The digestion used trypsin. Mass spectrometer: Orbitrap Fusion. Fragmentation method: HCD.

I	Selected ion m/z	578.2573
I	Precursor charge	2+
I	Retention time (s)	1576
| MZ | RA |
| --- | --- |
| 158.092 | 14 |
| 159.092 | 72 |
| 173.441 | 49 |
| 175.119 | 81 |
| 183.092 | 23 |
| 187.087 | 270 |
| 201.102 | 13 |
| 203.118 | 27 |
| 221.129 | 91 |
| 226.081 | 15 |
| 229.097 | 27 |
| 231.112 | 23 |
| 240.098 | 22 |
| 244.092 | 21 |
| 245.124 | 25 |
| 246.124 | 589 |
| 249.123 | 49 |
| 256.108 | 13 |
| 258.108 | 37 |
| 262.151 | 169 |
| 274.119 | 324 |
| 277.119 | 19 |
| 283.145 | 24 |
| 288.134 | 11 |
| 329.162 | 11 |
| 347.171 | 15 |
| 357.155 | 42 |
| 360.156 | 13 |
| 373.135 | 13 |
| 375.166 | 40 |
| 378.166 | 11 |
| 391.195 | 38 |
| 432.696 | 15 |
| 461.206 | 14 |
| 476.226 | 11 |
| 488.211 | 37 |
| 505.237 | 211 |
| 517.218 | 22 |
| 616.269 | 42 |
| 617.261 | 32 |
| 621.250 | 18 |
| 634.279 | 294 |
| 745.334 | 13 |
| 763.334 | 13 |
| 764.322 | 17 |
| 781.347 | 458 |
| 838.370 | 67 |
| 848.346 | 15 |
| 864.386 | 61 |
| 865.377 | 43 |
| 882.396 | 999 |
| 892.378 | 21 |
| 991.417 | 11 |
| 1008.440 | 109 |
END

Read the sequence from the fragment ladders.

The precursor ion (m/z 578.2573, charge 2+) has a neutral mass of 1154.500 Da.

Reading from the C-terminal end, the y series starts at water plus a proton (19.018):
y1 175.119: +156.101 = R
y2 262.151: +87.032 = S
y3 391.195: +129.044 = E
y4 505.237: +114.042 = N
y5 634.279: +129.042 = E
y6 781.347: +147.068 = F
y7 882.396: +101.049 = T
Whole peptide (MH+) minus the last y ion: 273.11 = a gap that could be S + W

From a start of one proton (1.007), the b ions read from the N-terminal end:
b2 274.119: +273.112 = a gap that could be S + W
b3 375.166: +101.047 = T

Sequence with mass gaps: [gap 273.112]TFENESR.

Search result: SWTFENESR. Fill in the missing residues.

273.112: SW, 273.111 by calculation
Total: 1154.499 Da calculated, 1154.500 Da from the precursor.

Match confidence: near certain
Identified fragments:
mz,ion
175.119,y1
262.151,y2
391.195,y3
505.237,y4
634.279,y5
781.347,y6
882.396,y7
274.119,b2
375.166,b3
158.092,y1-NH3
245.124,y2-NH3
488.211,y4-NH3
616.269,y5-H2O
763.334,y6-H2O
764.322,y6-NH3
864.386,y7-H2O
432.696,y7-H2O 2+
256.108,b2-H2O
357.155,b3-H2O
246.124,a2
347.171,a3
221.129,int. TF-CO
226.081,int. EN-H2O
231.112,int. TF-H2O
244.092,int. EN
249.123,int. TF
277.119,int. FE
288.134,int. WT
360.156,int. TFE-H2O
373.135,int. ENE
378.166,int. TFE
159.092,Imm-W